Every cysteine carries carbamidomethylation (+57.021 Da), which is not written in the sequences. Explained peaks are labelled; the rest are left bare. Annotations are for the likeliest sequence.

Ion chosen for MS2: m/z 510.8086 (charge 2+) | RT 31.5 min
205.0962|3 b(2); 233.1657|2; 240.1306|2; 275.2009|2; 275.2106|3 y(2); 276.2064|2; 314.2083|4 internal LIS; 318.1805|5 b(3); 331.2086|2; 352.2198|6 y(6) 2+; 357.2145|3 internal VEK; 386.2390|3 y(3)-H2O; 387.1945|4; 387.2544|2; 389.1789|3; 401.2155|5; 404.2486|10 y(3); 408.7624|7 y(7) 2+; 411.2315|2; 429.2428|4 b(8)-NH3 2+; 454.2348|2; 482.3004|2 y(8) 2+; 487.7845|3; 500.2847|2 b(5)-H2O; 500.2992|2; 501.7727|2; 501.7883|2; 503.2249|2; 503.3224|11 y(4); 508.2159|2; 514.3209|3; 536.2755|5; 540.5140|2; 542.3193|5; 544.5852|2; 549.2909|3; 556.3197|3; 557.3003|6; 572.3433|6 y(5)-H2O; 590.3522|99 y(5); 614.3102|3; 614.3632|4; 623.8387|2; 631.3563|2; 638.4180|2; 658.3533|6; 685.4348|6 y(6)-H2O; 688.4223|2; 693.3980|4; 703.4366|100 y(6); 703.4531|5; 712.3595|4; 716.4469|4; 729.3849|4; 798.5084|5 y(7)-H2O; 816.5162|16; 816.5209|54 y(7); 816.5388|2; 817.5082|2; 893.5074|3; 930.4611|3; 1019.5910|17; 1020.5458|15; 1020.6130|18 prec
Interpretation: GFLISVEKK
Match confidence: 0.99
Modifications: none | Calculated mass: 1019.6015 Da | Intensity explained: 67% | Protein: Valine--tRNA ligase (valS, A0A3M7L923) | Taxon: Chryseobacterium nematophagum

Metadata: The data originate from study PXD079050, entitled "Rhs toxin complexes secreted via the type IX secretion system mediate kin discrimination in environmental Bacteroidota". Source organism: Chryseobacterium nematophagum. The sample: material: culture supernatant (secreted proteins); time: overnight culture; extract: TCA precipitation. Enzyme: trypsin. What were the spectra measured on? timsTOF HT.